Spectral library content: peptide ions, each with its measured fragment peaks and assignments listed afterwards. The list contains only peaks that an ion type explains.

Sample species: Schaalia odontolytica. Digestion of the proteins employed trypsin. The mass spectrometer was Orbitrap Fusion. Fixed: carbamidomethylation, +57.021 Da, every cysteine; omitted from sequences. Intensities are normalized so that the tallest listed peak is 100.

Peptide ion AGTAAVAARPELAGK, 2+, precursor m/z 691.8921
(129.102, 1) <y1-H2O>; (147.113, 1) <y1>; (204.134, 3) <y2>
(212.103, 2) <b3-H2O>; (230.114, 2) <b3>; (275.171, 2) <y3>
(283.139, 3) <b4-H2O>; (301.150, 2) <b4>; (344.193, 1) <a5>
(354.177, 4) <b5-H2O>; (372.186, 4) <b5>; (388.257, 1) <y4>
(453.248, 2) <b6-H2O>; (471.257, 1) <b6>; (541.821, 2) <y11 2+>
(614.351, 3) <y6>; (769.434, 3) <b9>; (770.449, 4) <y7>
(841.488, 9) <y8>; (895.496, 1) <y9-NH3>; (912.525, 26) <y9>
(995.528, 4) <b11>; (1011.594, 23) <y10>; (1082.630, 17) <y11>
(1108.603, 5) <b12>; (1151.651, 1) <a13>; (1153.669, 10) <y12>
(1179.647, 8) <b13>; (1236.672, 3) <b14>; (1254.718, 6) <y13>
(1311.744, 3) <y14>; (1382.774, 100) <parent>
Assignment confidence: 99%

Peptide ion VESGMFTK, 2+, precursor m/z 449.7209
(120.081, 6) <immonium F>; (129.102, 5) <y1-H2O>; (130.086, 2) <y1-NH3>
(147.113, 5) <y1>; (201.123, 43) <a2>; (221.128, 1) <internal FT-CO>
(229.118, 16) <b2>; (230.150, 4) <y2-H2O>; (248.160, 18) <y2>
(249.123, 3) <internal FT>; (274.103, 2) <internal ESG>; (276.101, 10) <internal SGM>
(336.136, 1) <internal GMF>; (377.218, 3) <y3-H2O>; (395.228, 20) <y3>
(423.169, 4) <internal SGMF>; (526.270, 6) <y4>; (583.290, 12) <y5>
(652.311, 8) <y6-H2O>; (670.322, 100) <y6>; (781.354, 28) <y7-H2O>
(799.364, 54) <y7>
Assignment confidence: 99%